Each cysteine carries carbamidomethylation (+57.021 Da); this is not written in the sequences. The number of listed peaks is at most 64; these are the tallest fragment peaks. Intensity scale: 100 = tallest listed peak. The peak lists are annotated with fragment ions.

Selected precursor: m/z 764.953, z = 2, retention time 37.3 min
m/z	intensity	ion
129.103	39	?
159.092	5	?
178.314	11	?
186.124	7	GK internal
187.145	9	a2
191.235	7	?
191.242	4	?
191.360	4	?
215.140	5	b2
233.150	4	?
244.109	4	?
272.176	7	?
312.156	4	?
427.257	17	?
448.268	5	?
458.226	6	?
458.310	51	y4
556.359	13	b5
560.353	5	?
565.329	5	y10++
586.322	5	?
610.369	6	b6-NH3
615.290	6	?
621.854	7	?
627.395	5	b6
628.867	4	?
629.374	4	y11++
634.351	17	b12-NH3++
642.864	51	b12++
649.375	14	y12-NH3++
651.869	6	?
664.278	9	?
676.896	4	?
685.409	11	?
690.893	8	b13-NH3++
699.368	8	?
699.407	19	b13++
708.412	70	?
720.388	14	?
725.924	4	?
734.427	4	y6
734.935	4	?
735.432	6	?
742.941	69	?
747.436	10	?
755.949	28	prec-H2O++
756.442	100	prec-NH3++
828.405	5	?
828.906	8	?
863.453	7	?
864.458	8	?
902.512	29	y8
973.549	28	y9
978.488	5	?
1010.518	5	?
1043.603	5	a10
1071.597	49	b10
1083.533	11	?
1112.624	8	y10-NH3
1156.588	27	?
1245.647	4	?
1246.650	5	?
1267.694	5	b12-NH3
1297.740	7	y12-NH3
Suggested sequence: TLGKRAPAFEGRIL (prob. 0.99)
Elemental formula: C69H117N21O18; Monoisotopic mass: 1527.8885 Da; Share of listed intensity explained: 52%; Backbone bonds with an ion: 9 of 13; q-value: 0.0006; Taxon: Homo sapiens; Measured neutral mass: 1527.891 Da

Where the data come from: Biological source: Homo sapiens. Sample details: method: Orbitrap Fusion Lumos, chymotrypsin digest, EThcD. The enzyme used for digestion was chymotrypsin. Note that fragmentation was by HCD.